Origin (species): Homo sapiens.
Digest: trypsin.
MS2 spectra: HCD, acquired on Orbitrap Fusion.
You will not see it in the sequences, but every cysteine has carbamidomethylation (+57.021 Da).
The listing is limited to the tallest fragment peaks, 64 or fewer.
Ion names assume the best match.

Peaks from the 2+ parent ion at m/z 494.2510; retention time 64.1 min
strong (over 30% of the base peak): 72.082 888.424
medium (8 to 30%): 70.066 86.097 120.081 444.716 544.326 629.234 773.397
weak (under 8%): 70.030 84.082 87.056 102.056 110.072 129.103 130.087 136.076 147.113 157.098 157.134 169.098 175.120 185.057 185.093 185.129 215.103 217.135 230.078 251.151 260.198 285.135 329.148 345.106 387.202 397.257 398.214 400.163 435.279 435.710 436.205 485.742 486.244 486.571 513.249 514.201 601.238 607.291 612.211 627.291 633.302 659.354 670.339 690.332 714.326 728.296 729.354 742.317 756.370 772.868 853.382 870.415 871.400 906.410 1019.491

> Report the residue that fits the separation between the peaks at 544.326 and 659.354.
Gap: 115.028 | Match: aspartate (D) | Residue mass: 115.027

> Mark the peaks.
ion	m/z
imm V	72.082
imm K-NH3	84.082
imm L/I	86.097
imm N	87.056
imm H	110.072
imm F	120.081
y1-H2O+	129.103
y1-NH3+	130.087
y1+	147.113
b2+	215.103
internal-DN	230.078
internal-HI	251.151
y2+	260.198
internal-FH	285.135
b3+	329.148
internal-DND	345.106
y6++	387.202
y3+	397.257
internal-DFH	400.163
y7-H2O++	435.710
y7-NH3++	436.205
y7++	444.716
internal-DFHI	513.249
y4+	544.326
y5+	659.354
b6+	728.296
y6-NH3+	756.370
y6+	773.397
y7-H2O+	870.415
y7-NH3+	871.400
y7+	888.424

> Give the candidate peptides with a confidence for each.
VDNDFHIK (99%)